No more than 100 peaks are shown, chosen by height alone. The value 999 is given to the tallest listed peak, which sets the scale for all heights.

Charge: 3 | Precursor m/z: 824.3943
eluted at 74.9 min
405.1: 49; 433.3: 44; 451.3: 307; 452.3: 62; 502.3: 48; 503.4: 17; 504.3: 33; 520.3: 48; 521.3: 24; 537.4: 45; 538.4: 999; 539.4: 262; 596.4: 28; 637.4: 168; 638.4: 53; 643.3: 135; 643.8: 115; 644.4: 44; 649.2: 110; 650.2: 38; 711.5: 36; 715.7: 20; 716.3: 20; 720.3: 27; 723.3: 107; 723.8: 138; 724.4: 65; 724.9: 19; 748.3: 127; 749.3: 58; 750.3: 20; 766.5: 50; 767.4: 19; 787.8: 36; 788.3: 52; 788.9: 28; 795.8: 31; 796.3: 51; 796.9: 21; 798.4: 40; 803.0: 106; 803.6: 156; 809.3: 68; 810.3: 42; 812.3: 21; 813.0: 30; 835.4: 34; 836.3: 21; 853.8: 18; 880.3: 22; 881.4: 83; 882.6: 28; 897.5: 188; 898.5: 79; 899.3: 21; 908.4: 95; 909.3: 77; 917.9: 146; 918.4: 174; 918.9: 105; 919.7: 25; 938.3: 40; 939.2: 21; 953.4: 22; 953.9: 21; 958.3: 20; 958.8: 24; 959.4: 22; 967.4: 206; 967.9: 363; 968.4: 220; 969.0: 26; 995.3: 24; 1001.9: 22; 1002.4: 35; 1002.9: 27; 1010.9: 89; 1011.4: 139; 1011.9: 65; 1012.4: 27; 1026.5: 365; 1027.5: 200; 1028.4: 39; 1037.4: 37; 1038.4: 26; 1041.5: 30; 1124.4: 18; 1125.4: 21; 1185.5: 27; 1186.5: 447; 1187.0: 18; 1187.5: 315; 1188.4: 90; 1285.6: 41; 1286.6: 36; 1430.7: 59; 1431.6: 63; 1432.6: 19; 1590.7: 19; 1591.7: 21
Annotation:
y1: 451.3
y1 iso1: 452.3
y2: 538.4
y2 iso1: 539.4
b2: 596.4
y3: 637.4
y3 iso1: 638.4
y8++: 643.3
b3: 711.5
y9++: 723.8
y4: 766.5
y4 iso1: 767.4
b10++: 795.8
b4: 798.4
b5: 897.5
b5 iso1: 898.5
b12++: 917.9
b13++: 967.9
b14++ or y14-H2O++: 1010.9
b6: 1026.5
b6 iso1: 1027.5
y6: 1041.5
b7: 1186.5
y8: 1285.6
y8 iso1: 1286.6
b9: 1430.7
b9 iso1: 1431.6
b10: 1590.7
b10 iso1: 1591.7
Sequence: (+304.21)-QYDSVEC(+57.02)PFC(+57.02)DEVSK(+304.21) (0.99)
Theoretical neutral mass: 2470.1642 Da; Precursor mass error: -1.2 ppm; Explained intensity: 53%; Bonds covered: 12 of 14; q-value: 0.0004; Species: Homo sapiens

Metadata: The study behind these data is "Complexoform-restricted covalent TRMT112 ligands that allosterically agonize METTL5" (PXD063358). The analysed material came from Homo sapiens. Sample conditions: strain: Ramos; material: cells; extract: streptavidin enrichment of probe-labelled proteins (protein-directed ABPP); method: TMT multiplex, MS3, Orbitrap; multiplexed conditions: DMSO or competitors FWG-1A, FWG-1B, FWG-2A, FWG-2B (50 µM, 3 h) followed by alkyne probes FWG-3A, FWG-3B, FWG-4A, FWG-4B (10 µM, 1 h); fraction: 05. Enzymatic digestion was performed using trypsin. Fragmented by CID. The fragment scans are low resolution (about ±0.5 m/z).